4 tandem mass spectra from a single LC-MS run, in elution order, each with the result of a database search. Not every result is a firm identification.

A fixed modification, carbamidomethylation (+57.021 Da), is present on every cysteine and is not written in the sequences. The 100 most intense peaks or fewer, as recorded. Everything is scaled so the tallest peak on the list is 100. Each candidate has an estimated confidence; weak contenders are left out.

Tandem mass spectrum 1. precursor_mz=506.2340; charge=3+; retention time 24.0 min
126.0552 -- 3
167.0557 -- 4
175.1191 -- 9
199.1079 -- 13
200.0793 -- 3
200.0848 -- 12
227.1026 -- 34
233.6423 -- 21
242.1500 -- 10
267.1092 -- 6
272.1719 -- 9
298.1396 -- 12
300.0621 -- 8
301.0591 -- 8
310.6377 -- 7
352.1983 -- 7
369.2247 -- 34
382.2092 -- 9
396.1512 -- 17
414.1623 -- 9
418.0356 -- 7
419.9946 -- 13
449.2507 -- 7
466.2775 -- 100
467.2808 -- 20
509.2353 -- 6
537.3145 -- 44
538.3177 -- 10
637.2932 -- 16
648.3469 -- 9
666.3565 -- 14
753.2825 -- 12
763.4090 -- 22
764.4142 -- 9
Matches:
- LQS(ph)SQEPEAPPPR picked at isotope +1 | fairly confident, 90%
Peak assignments: 175.1191 (y1), 199.1079 (int EP-CO), 227.1026 (int EP), 233.6423 (y4++), 242.1500 (b2), 272.1719 (y2), 298.1396 (int PEA), 352.1983 (y3-NH3), 369.2247 (y3), 382.2092 (y7++), 449.2507 (y4-NH3), 466.2775 (y4), 467.2808 (y4 M+1), 537.3145 (y5), 538.3177 (y5 M+1), 648.3469 (y6-H2O), 666.3565 (y6), 753.2825 (b6), 763.4090 (y7), 764.4142 (y7 M+1)

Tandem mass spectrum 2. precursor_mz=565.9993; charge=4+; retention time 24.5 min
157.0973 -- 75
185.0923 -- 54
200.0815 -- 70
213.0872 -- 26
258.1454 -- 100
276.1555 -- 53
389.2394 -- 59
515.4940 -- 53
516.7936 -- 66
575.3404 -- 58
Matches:
- SPDQSEHTDGHTS(ph)VQSVIEK | doubtful, 35%
- SPDQS(ph)EHTDGHTSVQSVIEK | doubtful, 10%
- SPDQSEHTDGHT(ph)SVQSVIEK | doubtful, 10%
Peak assignments for the first candidate: 157.0973 (a2), 185.0923 (b2), 213.0872 (int PD), 258.1454 (y2-H2O), 276.1555 (y2), 389.2394 (y3), 575.3404 (y5)

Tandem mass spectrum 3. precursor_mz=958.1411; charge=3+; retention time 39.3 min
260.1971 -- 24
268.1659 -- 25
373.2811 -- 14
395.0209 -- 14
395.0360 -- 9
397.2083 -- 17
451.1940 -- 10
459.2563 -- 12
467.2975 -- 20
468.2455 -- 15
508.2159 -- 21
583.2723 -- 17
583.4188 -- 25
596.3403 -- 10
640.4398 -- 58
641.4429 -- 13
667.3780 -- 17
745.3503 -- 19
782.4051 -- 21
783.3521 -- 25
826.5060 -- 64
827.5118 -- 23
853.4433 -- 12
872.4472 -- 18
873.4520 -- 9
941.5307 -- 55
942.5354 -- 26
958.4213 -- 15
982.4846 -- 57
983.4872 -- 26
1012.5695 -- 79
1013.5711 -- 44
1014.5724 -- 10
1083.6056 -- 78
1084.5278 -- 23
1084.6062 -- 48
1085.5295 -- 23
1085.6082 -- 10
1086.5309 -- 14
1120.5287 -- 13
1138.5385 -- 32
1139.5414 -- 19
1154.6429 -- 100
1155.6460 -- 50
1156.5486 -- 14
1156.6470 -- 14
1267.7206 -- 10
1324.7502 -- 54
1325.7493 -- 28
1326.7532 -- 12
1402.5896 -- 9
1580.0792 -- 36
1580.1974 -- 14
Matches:
- KAPAVEADAESS(ph)PSQGLAAADGEGPLLLK | tentative, 45%
- KAPAVEADAESSPS(ph)QGLAAADGEGPLLLK | tentative, 40%
- KAPAVEADAES(ph)SPSQGLAAADGEGPLLLK | doubtful, 15%
Peak assignments for the first candidate: 260.1971 (y2), 268.1659 (int PAV), 373.2811 (y3), 397.2083 (int PAVE), 467.2975 (b5), 468.2455 (int PAVEA), 583.2723 (int PAVEAD), 583.4188 (y5), 596.3403 (b6), 640.4398 (y6), 641.4429 (y6 M+1), 667.3780 (b7), 782.4051 (b8), 826.5060 (y8), 827.5118 (y8 M+1), 853.4433 (b9), 941.5307 (y9), 942.5354 (y9 M+1), 982.4846 (b10), 983.4872 (b10 M+1), 1012.5695 (y10), 1013.5711 (y10 M+1), 1014.5724 (y10 M+2), 1083.6056 (y11), 1084.6062 (y11 M+1), 1085.6082 (y11 M+2), 1138.5385 (b12-H3PO4), 1139.5414 (b12-H3PO4 M+1), 1154.6429 (y12), 1155.6460 (y12 M+1), 1156.6470 (y12 M+2), 1267.7206 (y13), 1324.7502 (y14), 1325.7493 (y14 M+1), 1326.7532 (y14 M+2), 1402.5896 (b14-H2O)

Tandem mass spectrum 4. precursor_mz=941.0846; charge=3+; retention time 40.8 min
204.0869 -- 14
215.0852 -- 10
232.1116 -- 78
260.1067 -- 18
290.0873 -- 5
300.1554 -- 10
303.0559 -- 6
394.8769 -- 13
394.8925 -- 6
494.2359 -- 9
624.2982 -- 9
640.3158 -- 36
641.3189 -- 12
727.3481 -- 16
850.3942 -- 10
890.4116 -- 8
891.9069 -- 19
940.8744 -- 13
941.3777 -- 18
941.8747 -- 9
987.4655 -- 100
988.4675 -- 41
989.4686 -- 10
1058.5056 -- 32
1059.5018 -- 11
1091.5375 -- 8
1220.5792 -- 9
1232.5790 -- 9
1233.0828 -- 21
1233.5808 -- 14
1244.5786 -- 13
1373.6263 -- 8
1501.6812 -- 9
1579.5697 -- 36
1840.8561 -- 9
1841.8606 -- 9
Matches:
- CVPASGELS(ph)PELQEWAPYSPGHSSR | leaning, 75%
- CVPAS(ph)GELSPELQEWAPYSPGHSSR | doubtful, 15%
Peak assignments for the first candidate: 232.1116 (a2), 260.1067 (b2), 300.1554 (int GEL), 494.2359 (y9++), 640.3158 (y6), 641.3189 (y6 M+1), 727.3481 (y7), 890.4116 (y8), 987.4655 (y9), 988.4675 (y9 M+1), 989.4686 (y9 M+2), 1058.5056 (y10), 1059.5018 (y10 M+1), 1232.5790 (y23-H3PO4++), 1233.0828 (y23-H3PO4++ M+1), 1233.5808 (y23-H3PO4++ M+2), 1244.5786 (y11), 1373.6263 (y12), 1501.6812 (y13), 1840.8561 (y16), 1841.8606 (y16 M+1)

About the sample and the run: Taxonomy: Homo sapiens. HA-RelA U2OS lysates; anti-HA magnetic bead IP, RapiGest elution, trypsin digestion, TiO2 phosphopeptide enrichment; nanoLC C18 80 min gradient on Q Exactive HF, DDA top 10. The sample: strain: U2OS; material: cells; genotype: stable HA-RelA expression; treatment: etoposide; dose: 50 µM; time: 120 min; medium: DMEM with 10% FBS; extract: anti-HA RelA immunoprecipitation, TiO2 phosphopeptide enrichment. Cleaved with trypsin. Run on Q Exactive HF, fragmented with HCD.